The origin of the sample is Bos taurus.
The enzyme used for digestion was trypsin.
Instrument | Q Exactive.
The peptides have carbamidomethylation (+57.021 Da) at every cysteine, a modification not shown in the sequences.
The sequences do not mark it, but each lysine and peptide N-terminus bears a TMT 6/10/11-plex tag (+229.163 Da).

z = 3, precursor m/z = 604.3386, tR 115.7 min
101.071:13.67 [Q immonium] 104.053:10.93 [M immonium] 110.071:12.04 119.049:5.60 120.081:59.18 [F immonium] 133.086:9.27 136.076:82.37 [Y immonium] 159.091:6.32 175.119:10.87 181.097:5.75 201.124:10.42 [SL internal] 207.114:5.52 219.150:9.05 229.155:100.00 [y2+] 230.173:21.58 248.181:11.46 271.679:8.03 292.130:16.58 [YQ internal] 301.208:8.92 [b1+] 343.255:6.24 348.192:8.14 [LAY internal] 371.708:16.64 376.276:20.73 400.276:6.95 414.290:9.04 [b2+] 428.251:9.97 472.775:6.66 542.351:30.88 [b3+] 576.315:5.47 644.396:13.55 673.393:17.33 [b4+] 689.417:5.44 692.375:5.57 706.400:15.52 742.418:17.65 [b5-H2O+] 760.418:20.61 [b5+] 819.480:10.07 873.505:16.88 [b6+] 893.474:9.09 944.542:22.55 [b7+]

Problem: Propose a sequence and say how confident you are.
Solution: ALQMSLAYQFVTPL
Match confidence: 99%

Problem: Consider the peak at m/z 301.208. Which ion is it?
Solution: The peak at m/z 301.208 is b1+: the first residue (A), charge 1+.